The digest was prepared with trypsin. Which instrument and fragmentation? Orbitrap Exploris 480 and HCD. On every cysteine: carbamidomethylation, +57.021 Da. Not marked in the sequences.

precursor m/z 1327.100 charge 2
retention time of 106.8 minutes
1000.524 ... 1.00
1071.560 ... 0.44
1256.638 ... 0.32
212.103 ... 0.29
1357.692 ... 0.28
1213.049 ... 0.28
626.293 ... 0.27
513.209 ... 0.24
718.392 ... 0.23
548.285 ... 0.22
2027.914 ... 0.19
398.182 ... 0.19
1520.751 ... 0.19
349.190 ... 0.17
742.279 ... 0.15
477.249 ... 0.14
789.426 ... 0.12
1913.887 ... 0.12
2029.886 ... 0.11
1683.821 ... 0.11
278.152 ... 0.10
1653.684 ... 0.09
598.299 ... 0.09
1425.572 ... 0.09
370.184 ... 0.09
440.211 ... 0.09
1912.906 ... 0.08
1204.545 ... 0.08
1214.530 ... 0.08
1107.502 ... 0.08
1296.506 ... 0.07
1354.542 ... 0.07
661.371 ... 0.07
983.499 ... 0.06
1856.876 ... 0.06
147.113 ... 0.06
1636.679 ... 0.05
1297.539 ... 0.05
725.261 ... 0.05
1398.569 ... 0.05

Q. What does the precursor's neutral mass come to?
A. By the relation M = (m/z − 1.00728) × 2, M is 2652.185 Da.

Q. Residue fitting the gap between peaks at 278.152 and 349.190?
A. The step is 71.038; alanine (A) has residue mass 71.037 and matches it.

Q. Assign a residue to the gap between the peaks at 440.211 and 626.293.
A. The peaks are 186.082 apart, matching tryptophan (W) with residue mass 186.079.

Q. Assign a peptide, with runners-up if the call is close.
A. LDPNWN[Deamidated]GGDYYTGQAPNAGLAQAMK [good]

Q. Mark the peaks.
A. 147.113 y1, 278.152 y2, 349.190 y3, 477.249 y4, 548.285 y5, 661.371 y6, 718.392 y7, 789.426 y8, 1000.524 y10, 1071.560 y11, 1256.638 y13, 1357.692 y14, 1520.751 y15, 1683.821 y16, 2027.914 y20, 1107.502 y21²⁺, 1213.049 y23²⁺, 440.211 b4, 626.293 b5, 1296.506 b11, 1653.684 b15, 983.499 y10-NH3, 1204.545 y23-NH3²⁺, 598.299 a5, 212.103 int. PN, 398.182 int. PNW, 513.209 int. DPNW

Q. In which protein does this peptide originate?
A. Probable acyltransferase (metX, Q1M812, Rhizobium johnstonii), residues 218 to 242.

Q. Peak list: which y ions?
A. y1, y2, y3, y4, y5, y6, y7, y8, y10, y11, y13, y14, y15, y16, y20, y21 and y23.

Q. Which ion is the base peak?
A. Assignment for m/z 1000.524: y10, i.e. the last 10 residues (PNAGLAQAMK), charge 1+.